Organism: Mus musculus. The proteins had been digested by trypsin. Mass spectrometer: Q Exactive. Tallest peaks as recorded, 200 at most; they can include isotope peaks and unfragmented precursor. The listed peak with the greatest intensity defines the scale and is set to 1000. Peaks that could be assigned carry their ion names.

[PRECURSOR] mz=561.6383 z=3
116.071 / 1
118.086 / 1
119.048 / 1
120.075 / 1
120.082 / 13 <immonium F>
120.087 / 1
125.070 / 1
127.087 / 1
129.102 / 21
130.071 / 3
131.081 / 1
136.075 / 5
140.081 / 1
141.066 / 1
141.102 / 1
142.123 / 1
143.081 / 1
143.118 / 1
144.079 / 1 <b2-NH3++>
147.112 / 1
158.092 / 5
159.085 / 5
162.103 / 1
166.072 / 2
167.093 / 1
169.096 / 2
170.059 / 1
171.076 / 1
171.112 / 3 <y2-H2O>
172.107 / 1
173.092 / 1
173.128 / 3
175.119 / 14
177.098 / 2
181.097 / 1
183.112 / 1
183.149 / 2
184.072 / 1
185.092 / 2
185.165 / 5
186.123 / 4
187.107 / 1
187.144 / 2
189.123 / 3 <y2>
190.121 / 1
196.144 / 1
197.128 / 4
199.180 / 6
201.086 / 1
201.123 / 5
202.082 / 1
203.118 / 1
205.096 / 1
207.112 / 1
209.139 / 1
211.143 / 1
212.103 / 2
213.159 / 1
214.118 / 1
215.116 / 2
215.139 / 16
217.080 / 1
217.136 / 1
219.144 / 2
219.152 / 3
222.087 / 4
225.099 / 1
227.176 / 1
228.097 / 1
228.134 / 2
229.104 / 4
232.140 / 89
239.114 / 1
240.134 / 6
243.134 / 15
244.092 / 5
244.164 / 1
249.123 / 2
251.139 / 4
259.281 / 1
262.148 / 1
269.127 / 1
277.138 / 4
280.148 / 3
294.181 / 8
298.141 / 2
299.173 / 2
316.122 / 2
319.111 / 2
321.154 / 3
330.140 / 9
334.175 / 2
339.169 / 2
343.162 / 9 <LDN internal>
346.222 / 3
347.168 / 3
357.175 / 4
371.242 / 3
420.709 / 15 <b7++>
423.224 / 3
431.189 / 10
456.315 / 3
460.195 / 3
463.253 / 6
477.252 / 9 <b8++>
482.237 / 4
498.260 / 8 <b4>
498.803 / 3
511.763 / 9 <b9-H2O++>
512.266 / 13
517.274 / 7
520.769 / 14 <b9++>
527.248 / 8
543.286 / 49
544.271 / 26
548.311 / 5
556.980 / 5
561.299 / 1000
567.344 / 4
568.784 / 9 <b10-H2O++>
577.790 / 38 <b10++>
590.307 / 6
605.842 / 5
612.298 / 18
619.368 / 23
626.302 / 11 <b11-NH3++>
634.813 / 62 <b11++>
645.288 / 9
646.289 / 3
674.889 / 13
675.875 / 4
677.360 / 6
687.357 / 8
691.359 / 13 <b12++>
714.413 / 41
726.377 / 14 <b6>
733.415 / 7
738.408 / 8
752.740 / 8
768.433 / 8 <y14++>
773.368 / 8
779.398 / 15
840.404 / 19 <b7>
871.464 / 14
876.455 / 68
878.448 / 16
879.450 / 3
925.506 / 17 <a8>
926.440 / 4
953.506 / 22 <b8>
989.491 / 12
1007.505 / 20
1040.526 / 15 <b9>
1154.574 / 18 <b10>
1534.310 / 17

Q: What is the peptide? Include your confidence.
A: FRGHLDNISNNLLIG
Probability correct: 99%

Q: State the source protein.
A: Aconitate hydratase, mitochondrial (Aco2, Q99KI0), residues 606 to 620.

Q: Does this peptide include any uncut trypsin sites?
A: The missed-cleavage count is 1, with no cut after R2.